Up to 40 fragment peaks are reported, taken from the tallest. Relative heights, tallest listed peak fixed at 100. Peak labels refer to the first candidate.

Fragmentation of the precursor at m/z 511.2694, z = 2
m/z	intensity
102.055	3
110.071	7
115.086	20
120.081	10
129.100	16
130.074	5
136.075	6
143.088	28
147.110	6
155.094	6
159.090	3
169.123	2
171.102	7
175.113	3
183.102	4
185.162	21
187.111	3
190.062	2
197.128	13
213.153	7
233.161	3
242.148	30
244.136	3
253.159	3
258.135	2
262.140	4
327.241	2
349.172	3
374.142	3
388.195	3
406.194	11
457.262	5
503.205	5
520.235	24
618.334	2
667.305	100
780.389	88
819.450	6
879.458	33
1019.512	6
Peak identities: 262.14 (y2), 349.17 (y3), 406.19 (y4), 520.24 (y5), 667.31 (y6), 780.39 (y7), 879.46 (y8), 242.15 (b3), 503.21 (y5-NH3), 115.09 (a2), 120.08 (imm(F))
Likeliest peptide: AAVIFNGSDK
Est. probability: 99%
Mods: none | Mass error: +0.2 ppm | Bond coverage: 7 of 9 | Residues whose order the peaks leave open: D9-K10

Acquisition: The protease used was trypsin.